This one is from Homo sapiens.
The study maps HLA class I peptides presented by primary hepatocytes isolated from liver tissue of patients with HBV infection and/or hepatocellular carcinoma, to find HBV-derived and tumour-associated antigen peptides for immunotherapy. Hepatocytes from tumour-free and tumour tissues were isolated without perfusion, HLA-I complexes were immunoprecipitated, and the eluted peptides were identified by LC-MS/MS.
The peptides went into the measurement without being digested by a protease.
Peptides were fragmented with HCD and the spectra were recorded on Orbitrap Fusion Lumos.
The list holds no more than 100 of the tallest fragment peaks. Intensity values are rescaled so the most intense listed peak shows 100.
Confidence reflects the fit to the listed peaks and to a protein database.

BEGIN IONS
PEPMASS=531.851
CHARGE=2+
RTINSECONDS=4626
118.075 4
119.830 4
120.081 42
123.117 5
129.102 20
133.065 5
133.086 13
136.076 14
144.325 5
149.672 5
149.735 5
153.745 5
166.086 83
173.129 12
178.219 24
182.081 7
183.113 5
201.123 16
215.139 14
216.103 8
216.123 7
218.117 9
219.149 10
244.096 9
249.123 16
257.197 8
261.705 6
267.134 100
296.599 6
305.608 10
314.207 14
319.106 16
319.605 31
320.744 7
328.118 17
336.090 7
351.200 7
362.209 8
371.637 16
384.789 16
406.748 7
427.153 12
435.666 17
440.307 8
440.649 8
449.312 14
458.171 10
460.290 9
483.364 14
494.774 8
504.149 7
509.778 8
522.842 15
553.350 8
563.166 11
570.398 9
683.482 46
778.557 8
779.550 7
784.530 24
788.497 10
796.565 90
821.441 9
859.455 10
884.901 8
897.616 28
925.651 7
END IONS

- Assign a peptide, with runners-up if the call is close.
  KKLLSLLTF
Reliability: 99%

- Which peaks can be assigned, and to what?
  120.08	immonium F
166.09	y1
173.13	int. LS-CO
183.11	int. LS-H2O
201.12	int. LS
215.14	int. LT
249.12	y2-H2O
257.20	b2
267.13	y2
314.21	int. LLS
362.21	y3-H2O
440.31	b8-H2O++
449.31	b8++
483.36	b4
522.84	prec-H2O++
570.40	b5
683.48	b6
778.56	b7-H2O
788.50	y7-H2O
796.57	b7
897.62	b8

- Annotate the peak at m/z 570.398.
  The peak at m/z 570.398 is the ion b5, which here means the first 5 residues (KKLLS), charge 1+.

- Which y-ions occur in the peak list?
  y1 and y2.

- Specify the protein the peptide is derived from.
  Mitogen-activated protein kinase kinase kinase 1 (MAP3K1, Q13233), residues 792 to 800.

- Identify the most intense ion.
  m/z 267.134 is due to y2, that is, the last 2 residues (TF), charge 1+.